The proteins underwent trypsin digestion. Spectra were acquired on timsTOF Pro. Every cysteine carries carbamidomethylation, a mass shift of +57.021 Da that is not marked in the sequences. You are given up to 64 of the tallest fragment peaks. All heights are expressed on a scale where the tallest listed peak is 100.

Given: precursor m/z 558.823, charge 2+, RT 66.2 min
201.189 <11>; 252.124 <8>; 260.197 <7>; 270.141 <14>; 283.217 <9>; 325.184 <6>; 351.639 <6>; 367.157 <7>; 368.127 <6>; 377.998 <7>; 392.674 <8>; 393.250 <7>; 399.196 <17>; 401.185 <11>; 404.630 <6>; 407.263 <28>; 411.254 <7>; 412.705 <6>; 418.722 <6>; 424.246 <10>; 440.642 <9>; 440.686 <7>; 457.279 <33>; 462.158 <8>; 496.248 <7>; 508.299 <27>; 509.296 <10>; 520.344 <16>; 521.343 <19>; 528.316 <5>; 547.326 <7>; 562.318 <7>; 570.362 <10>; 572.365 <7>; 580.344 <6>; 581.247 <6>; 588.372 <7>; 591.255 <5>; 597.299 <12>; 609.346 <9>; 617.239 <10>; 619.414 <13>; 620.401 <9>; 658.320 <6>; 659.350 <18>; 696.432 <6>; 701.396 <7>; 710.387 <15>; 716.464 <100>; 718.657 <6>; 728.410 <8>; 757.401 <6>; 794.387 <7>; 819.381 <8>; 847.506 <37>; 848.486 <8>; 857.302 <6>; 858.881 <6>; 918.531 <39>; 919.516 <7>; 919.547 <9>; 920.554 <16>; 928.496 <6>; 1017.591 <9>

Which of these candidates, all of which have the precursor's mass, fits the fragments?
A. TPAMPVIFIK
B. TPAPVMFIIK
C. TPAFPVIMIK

A fits best.

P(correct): 0.99
Fragment matches: 260.197 (y2), 270.141 (b3), 401.185 (b4), 407.263 (y3), 457.279 (internal PVIF), 508.299 (y9^2), 520.344 (y4), 570.362 (internal PVIFI), 597.299 (b6), 619.414 (y5), 710.387 (b7), 716.464 (y6), 847.506 (y7), 918.531 (y8)